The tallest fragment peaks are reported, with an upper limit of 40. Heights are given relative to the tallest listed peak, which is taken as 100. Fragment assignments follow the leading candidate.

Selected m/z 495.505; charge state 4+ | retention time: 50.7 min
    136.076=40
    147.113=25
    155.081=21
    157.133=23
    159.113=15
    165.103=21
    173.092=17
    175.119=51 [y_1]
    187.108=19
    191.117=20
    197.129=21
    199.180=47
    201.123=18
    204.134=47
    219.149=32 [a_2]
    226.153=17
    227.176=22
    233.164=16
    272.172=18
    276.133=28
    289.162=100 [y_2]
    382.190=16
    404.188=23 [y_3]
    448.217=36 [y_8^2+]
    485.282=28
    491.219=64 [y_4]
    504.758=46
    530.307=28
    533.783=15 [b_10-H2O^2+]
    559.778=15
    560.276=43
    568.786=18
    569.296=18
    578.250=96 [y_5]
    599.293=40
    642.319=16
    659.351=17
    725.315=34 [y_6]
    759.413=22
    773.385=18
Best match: FVGHTKDVLSVAFSSDNR - 90%
Calculated mass: 1977.9908 Da | Share of listed intensity explained: 37% | Bond coverage: 7 of 17 | Observed mass: 1977.991 Da

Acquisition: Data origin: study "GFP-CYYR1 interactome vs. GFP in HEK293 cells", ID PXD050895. The sample is from Homo sapiens. Sample conditions: strain: HEK293; material: cell lysate; extract: GFP-Trap affinity pull-down. Proteins were cut into peptides with trypsin. Instrument used: Q Exactive HF-X. Fragmentation used: HCD.